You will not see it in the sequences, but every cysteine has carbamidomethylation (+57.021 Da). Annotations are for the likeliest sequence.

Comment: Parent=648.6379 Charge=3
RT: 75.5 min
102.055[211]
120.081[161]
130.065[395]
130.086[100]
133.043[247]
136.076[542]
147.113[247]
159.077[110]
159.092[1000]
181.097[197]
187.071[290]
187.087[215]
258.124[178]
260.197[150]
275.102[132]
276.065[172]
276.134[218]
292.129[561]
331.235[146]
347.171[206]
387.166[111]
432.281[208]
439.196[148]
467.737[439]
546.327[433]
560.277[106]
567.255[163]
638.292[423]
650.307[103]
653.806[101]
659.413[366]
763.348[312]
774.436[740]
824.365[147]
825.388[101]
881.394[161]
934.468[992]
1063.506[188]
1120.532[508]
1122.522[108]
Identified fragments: 102.055 = Imm-E | 120.081 = Imm-F | 130.086 = y1-NH3 | 133.043 = Imm-C(cam) | 136.076 = Imm-Y | 147.113 = y1 | 159.077 = int. GE-CO | 159.092 = Imm-W | 187.071 = int. GE | 258.124 = int. AW | 260.197 = y2 | 275.102 = b2-NH3 | 276.065 = int. CD | 276.134 = int. QF | 292.129 = b2 | 331.235 = y3 | 347.171 = int. FQA | 432.281 = y4 | 439.196 = b3 | 467.737 = y8(2+) | 546.327 = y5 | 567.255 = b4 | 638.292 = b5 | 653.806 = y11(2+) | 659.413 = y6 | 774.436 = y7 | 824.365 = b6 | 881.394 = b7 | 934.468 = y8 | 1063.506 = y9 | 1120.532 = y10
Rank 1: YQFQAWGECDLNTALK, 0.99
Modified residues: only the fixed ones
Formula: C87H126N22O27S
Mass error: +1.8 ppm
Source protein: Pleiotrophin (Ptn, P63090)
Organism: Rattus norvegicus
Residues whose order the peaks leave open: Y1-Q2

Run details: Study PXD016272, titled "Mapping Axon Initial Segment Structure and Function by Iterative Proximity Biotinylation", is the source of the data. Sample source (organism): Rattus norvegicus. Recorded for this sample: strain: Sprague-Dawley; material: primary hippocampal neurons; extract: streptavidin pull-down of biotinylated proteins. Peptides were produced with trypsin as the protease. The fragmentation method was HCD.